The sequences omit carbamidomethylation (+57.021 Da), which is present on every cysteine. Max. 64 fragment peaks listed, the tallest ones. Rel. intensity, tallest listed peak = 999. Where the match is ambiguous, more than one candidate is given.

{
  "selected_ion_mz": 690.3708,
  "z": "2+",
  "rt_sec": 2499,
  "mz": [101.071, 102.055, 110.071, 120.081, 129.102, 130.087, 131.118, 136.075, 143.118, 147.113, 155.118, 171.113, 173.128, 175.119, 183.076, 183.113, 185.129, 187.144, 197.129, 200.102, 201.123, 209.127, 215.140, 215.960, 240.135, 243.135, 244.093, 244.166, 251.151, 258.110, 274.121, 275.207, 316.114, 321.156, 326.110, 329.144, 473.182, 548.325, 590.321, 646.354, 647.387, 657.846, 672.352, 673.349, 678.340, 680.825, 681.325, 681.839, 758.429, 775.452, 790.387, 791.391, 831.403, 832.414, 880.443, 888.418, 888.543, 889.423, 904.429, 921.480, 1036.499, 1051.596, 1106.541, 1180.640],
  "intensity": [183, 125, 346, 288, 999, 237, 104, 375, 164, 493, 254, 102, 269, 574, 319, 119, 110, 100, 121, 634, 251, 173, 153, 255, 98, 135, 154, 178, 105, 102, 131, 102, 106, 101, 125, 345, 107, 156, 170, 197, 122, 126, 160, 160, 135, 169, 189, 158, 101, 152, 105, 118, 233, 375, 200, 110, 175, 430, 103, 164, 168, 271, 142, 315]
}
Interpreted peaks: imm Q (101.07), imm E (102.06), y1-H2O (129.10), y1-NH3 (130.09), imm Y (136.08), y1 (147.11), b2-NH3 (183.08), b2 (200.10), y2 (275.21), b3 (329.14), y4 (548.33), y5 (647.39), y6-NH3 (758.43), y6 (775.45), b7 (832.41), y7 (888.54), y8 (1051.60), y9 (1180.64)
Candidate sequences: {"AQEYLQVCLKK": "99%"}
PTMs: only the fixed ones
Elemental formula: C61H102N16O18S
Calculated monoisotopic mass: 1378.7279 Da
Precursor error: -0.6 ppm
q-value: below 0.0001
Protein match: E3 ubiquitin-protein ligase TRIM31 (Trim31, Q8R0K2)
Position in protein: 446-456
Taxon: Mus musculus
Precursor neutral mass: 1378.727 Da

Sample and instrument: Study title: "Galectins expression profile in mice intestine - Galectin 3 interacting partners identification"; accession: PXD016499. In terms of species, the sample is from Mus musculus. Conditions of this sample: strain: C57BL/6; material: jejunum enterocytes. For digestion, trypsin was used. Ions fragmented via HCD.